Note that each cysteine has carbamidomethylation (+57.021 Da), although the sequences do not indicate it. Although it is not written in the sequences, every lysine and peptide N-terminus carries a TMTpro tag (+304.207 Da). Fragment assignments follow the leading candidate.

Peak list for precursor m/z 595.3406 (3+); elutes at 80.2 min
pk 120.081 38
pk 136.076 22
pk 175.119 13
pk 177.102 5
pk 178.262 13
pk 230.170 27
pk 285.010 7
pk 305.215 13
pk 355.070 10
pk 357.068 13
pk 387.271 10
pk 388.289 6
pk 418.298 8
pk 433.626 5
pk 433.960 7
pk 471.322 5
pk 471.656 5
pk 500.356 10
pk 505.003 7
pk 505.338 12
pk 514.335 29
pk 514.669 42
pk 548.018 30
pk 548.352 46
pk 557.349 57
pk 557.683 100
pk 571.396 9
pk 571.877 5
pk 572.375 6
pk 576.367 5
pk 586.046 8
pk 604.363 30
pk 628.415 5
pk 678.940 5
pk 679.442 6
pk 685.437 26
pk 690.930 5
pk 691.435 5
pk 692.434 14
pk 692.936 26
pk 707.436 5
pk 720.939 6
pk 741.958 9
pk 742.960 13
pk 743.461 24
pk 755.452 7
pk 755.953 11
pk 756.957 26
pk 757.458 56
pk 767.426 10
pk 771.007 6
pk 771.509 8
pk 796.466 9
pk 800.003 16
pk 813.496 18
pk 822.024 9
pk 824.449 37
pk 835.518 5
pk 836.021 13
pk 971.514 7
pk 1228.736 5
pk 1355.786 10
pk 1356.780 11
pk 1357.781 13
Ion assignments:
175.119 y1 +R
387.271 y3 +LV
500.356 y4 +I
571.396 y5 +A
685.437 y6 +N
813.496 y7 +Q
418.298 b1 +L
604.363 b3 +GE
767.426 b4 +Y
824.449 b5 +G
971.514 b6 +F
796.466 y7-NH3
576.367 a3
120.081 F immonium
136.076 Y immonium
305.215 intact tag
Peptide: LGEYGFQNAILVR [favoured]; alternatively LGEYGFQNALIVR [outside chance]
I/L variants: identical fragment masses.
Neutral mass: 1783.000 Da

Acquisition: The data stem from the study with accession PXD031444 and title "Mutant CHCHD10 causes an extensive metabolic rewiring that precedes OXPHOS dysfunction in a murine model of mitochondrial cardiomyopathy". Species sampled: Mus musculus. Recorded for this sample: material: heart. enzyme=trypsin. The fragmentation method was HCD, and the measurements were made on Orbitrap Fusion Lumos.